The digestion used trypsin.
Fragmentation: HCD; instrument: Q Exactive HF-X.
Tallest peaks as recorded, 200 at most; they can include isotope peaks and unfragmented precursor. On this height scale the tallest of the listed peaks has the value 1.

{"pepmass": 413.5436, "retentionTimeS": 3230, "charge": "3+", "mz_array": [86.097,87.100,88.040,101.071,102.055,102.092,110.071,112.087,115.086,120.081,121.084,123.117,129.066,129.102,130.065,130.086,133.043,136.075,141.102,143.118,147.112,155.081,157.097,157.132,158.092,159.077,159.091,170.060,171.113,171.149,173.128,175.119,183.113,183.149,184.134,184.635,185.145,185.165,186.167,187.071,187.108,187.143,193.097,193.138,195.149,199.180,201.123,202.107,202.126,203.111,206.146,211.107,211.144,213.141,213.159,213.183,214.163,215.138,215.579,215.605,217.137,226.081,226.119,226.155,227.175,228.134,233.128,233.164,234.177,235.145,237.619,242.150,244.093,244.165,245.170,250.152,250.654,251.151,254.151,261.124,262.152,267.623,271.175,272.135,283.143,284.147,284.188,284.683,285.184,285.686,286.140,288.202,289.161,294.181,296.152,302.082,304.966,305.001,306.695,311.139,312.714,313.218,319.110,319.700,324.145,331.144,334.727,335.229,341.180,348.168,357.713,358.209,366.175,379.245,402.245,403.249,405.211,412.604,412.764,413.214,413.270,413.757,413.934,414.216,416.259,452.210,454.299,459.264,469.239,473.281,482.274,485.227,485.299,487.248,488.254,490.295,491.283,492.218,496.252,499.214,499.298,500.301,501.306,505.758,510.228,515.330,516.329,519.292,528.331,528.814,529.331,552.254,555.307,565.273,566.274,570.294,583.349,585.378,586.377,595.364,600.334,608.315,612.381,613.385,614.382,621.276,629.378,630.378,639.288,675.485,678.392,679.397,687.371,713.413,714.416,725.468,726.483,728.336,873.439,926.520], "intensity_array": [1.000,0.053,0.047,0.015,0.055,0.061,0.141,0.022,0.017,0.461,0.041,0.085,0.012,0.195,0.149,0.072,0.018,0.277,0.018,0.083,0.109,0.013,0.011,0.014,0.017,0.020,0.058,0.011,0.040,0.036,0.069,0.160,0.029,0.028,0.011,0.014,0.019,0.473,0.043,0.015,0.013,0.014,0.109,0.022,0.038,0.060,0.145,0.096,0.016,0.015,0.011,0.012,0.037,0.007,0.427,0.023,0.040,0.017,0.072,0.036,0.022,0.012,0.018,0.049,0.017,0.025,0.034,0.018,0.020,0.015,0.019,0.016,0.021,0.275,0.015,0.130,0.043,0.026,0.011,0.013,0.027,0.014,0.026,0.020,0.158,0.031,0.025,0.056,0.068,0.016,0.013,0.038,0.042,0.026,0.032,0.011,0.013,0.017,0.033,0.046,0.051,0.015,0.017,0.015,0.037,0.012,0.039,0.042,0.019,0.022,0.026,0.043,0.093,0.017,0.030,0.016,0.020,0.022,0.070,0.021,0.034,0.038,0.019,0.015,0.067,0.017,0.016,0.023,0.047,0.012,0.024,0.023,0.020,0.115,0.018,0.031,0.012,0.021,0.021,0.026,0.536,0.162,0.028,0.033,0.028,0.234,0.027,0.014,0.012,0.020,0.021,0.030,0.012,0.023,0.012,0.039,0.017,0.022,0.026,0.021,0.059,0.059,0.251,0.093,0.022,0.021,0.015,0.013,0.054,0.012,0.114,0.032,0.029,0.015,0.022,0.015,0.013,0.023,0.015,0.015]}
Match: N(+0.98)IHWSIENPK (fairly high, 95%)
PTMs: deamidation on N1 | Calculated monoisotopic mass: 1237.6091 Da | Intensity explained: 29% | Observed mass: 1237.609 Da
Interpreted peaks:
86.10 → L/I immonium
87.10 → L/I immonium isotope
88.04 → a1
102.06 → E immonium
110.07 → H immonium
129.10 → y1-H2O
130.09 → y1-NH3
147.11 → y1
159.09 → W immonium
201.12 → a2
202.13 → a2 isotope
211.11 → b2-H2O
226.16 → y2-H2O
244.17 → y2
245.17 → y2 isotope
267.62 → b4-H2O^2+
311.14 → b5-H2O^2+
341.18 → y3-NH3
348.17 → b3-H2O
358.21 → y3
366.18 → b3
469.24 → y4-H2O
487.25 → y4
488.25 → y4 isotope
505.76 → y8^2+
552.25 → b4
600.33 → y5
621.28 → b5-H2O
639.29 → b5
687.37 → y6
873.44 → y7